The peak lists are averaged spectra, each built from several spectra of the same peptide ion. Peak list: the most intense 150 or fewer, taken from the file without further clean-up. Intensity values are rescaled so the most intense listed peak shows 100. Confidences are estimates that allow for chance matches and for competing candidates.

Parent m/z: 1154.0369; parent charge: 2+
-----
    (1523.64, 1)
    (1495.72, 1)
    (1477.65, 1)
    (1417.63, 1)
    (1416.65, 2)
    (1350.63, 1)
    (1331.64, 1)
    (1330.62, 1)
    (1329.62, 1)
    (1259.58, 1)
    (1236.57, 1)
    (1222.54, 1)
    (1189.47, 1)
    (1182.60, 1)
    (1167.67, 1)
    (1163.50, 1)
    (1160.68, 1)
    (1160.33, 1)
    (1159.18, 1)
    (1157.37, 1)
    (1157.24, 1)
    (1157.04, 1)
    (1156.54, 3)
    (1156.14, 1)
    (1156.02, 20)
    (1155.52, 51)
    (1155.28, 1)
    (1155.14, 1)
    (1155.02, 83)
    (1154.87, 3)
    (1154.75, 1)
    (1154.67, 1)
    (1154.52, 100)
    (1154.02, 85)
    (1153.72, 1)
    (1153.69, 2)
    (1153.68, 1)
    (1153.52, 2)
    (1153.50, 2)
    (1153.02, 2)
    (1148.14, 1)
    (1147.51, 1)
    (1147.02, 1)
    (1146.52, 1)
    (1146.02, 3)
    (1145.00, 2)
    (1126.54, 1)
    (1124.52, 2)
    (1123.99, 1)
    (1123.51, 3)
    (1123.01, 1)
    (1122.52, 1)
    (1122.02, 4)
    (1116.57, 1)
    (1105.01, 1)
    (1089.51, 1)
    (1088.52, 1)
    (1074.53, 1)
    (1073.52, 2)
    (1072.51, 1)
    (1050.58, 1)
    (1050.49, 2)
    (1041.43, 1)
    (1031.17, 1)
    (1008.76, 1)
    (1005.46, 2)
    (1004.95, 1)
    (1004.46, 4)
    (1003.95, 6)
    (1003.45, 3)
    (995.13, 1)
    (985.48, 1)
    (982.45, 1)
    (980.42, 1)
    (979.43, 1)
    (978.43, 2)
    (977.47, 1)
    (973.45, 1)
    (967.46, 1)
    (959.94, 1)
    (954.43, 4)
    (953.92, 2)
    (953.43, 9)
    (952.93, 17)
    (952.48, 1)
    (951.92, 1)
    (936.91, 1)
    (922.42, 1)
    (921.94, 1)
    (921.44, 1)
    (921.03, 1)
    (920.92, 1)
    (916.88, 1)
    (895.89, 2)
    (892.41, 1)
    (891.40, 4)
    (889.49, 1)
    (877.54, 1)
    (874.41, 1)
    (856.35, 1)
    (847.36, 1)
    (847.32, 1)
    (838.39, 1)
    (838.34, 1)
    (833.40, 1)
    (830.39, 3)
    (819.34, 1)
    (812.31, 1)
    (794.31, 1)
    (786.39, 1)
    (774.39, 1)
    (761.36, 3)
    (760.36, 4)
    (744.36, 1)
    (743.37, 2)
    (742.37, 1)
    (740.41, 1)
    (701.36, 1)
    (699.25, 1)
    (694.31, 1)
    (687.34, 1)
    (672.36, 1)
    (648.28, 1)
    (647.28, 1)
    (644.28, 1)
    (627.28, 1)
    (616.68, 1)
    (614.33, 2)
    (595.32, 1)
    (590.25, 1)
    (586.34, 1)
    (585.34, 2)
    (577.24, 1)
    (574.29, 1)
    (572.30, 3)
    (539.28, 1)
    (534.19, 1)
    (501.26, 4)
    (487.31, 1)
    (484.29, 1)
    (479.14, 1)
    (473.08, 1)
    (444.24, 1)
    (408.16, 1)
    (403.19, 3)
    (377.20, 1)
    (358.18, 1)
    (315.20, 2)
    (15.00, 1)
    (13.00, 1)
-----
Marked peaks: 315.20 (y3 +PAK) | 444.24 (y4 +E) | 501.26 (y5 +G) | 572.30 (y6 +A) | 743.37 (y8 +GN) | 830.39 (y9 +S) | 1072.51 (y11 +LE) | 1329.62 (y14 +AGE) | 1416.65 (y15 +S) | 952.93 (y19(2+)) | 1003.45 (y20(2+) +T) | 1088.52 (y22(2+) +GI) | 403.19 (b4) | 760.36 (b7 +PIM(+15.99)) | 891.40 (b8 +M) | 978.43 (b9 +S) | 1477.65 (b14) | 895.89 (y18-NH3(2+)) | 920.92 (y19-CH4SO(2+)) | 595.32 (b6-H2O) | 742.37 (b7-H2O) | 985.48 (b10-CH4SO) | 1330.62 (b13-H2O) | 1122.02 (p-CH4SO(2+)) | 1145.00 (p-H2O(2+)) | 1154.02 (p(2+)) | 647.28 (int PIM(+15.99)MSA) | 648.28 (int PIM(+15.99)MSA+i) | 744.36 (y8+i) | 761.36 (b7+i) | 892.41 (b8+i) | 953.43 (y19(2+)+i) | 953.92 (y19(2+)+2i) | 954.43 (y19(2+)+3i) | 979.43 (b9+i) | 980.42 (b9+2i) | 1003.95 (y20(2+)+i) | 1004.46 (y20(2+)+2i) | 1004.95 (y20(2+)+3i) | 1122.52 (p-CH4SO(2+)+i) | 1123.01 (p-CH4SO(2+)+2i) | 1123.51 (p-CH4SO(2+)+3i) | 1154.52 (p(2+)+i) | 1331.64 (b13-H2O+i) | 1417.63 (y15+i)
Peptide matches:
- MGITPIM(+15.99)MSAGELESGNAGEPAK: 95%
PTMs: oxidation on M7
Formula: C95H159N25O35S3
Share of listed intensity explained: 53%
Backbone bonds with an ion: 13 of 22
Protein match: Ribulose bisphosphate carboxylase/oxygenase activase, chloroplastic (RCA1, Q9ZT00)
Protein positions: 178-200

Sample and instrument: The material is from Zea mays. Fragmentation | CID.